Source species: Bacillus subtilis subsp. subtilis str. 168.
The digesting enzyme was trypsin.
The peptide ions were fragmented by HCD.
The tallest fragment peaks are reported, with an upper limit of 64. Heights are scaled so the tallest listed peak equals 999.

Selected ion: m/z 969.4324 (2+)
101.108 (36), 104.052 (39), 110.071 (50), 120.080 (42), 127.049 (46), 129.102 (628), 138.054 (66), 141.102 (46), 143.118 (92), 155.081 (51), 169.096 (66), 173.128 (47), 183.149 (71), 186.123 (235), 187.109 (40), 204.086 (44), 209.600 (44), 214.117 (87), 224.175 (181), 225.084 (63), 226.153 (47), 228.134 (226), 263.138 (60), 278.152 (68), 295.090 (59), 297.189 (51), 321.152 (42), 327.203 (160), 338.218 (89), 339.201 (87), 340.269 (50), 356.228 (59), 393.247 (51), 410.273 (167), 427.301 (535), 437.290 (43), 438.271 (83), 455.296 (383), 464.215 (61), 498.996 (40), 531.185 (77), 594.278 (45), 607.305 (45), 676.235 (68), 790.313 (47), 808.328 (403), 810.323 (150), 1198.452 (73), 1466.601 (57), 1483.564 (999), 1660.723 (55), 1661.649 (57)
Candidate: KLNVPGMTEC[Carbamidomethyl]PSC[Carbamidomethyl]GEMK - 90%
Modified residues: carbamidomethylation on C10 and carbamidomethylation on C13
Molecular formula: C78H132N22O27S4
Monoisotopic mass: 1936.8515 Da
Precursor mass error: -0.7 ppm
Explained intensity: 74%
Bonds covered: 6 of 16
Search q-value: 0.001
Protein's organism: Bacillus subtilis
Specificity: one end was not made by the enzyme
Order not fixed by the main ion series: K1-N3, P5-M7, T8-C10, P11-C13, G14-E15, M16-K17
Annotation:
101.108 36 a1
104.052 39 immonium M
110.071 50 unknown
120.080 42 unknown
127.049 46 unknown
129.102 628 y1-H2O
138.054 66 unknown
141.102 46 unknown
143.118 92 unknown
155.081 51 PG internal
169.096 66 unknown
173.128 47 unknown
183.149 71 unknown
186.123 235 NV-CO internal
187.109 40 unknown
204.086 44 unknown
209.600 44 unknown
214.117 87 NV internal
224.175 181 b2-H2O
225.084 63 unknown
226.153 47 unknown
228.134 226 LN internal
263.138 60 unknown
278.152 68 y2
295.090 59 unknown
297.189 51 unknown
321.152 42 unknown
327.203 160 LNV internal
338.218 89 b3-H2O
339.201 87 b3-NH3
340.269 50 unknown
356.228 59 b3
393.247 51 unknown
410.273 167 unknown
427.301 535 a4
437.290 43 b4-H2O
438.271 83 b4-NH3
455.296 383 b4
464.215 61 y4
498.996 40 unknown
531.185 77 PSC[Carbamidomethyl]GE internal
594.278 45 unknown
607.305 45 unknown
676.235 68 PGMTEC[Carbamidomethyl] internal
790.313 47 y7-H2O
808.328 403 y7
810.323 150 unknown
1198.452 73 y10
1466.601 57 unknown
1483.564 999 y13
1660.723 55 unknown
1661.649 57 unknown